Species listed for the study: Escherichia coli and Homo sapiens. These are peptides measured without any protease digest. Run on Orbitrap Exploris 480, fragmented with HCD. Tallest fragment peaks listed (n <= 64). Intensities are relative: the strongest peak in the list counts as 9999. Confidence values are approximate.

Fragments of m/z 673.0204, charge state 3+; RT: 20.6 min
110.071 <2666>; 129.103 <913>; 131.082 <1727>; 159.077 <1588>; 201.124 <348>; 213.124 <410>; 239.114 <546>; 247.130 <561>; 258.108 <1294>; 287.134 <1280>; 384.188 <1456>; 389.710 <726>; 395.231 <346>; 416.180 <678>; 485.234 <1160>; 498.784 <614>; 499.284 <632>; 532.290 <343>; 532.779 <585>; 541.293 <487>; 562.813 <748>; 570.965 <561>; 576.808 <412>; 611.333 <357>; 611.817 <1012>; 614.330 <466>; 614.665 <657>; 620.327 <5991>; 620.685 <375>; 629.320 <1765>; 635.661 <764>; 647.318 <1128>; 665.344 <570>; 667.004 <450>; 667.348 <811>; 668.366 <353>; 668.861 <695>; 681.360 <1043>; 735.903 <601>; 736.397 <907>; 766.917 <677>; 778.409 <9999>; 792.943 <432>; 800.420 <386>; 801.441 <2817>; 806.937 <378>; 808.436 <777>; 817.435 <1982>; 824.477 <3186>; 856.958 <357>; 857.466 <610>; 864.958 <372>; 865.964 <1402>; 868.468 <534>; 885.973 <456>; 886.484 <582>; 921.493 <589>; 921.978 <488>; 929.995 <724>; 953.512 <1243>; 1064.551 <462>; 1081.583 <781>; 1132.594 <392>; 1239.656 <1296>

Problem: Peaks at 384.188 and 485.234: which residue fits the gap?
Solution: A gap of 101.046 fits threonine (T), residue mass 101.048.

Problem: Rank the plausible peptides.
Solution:
1. SAQEPARKKQDPPVTHDL | 99%

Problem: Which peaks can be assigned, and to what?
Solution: 778.409 = y7, 620.327 = b11++, 801.441 = y14++, 110.071 = Imm-H, 817.435 = b15++, 131.082 = a2, 159.077 = b2, 384.188 = y3, 865.964 = y15++, 1239.656 = b11, 258.108 = internal-QE, 287.134 = b3, 485.234 = y4, 647.318 = internal-PPVTHD, 681.360 = y6, 611.817 = b11-NH3++, 667.348 = precursor-NH3+++, 808.436 = b15-H2O++, 562.813 = b10++, 389.710 = y7++, 929.995 = y16++, 668.861 = b12++, 416.180 = b4, 766.917 = b14++, 499.284 = b9++ 13C, 498.784 = b9++, 857.466 = y15-NH3++, 921.493 = y16-NH3++, 247.130 = y2, 239.114 = internal-TH, 868.468 = b8, 885.973 = b16++, 792.943 = y14-NH3++, 856.958 = y15-H2O++, 201.124 = internal-VT, 395.231 = internal-PPVT, 532.290 = internal-PPVTH

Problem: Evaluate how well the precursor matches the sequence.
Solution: The error is +0.3 ppm relative to the theoretical m/z of 673.0202.

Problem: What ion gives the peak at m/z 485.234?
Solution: You are looking at y4 at m/z 485.234, which corresponds to the last 4 residues (THDL), charge 1+.

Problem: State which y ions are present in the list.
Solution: y2, y3, y4, y6, y7, y14, y15 and y16.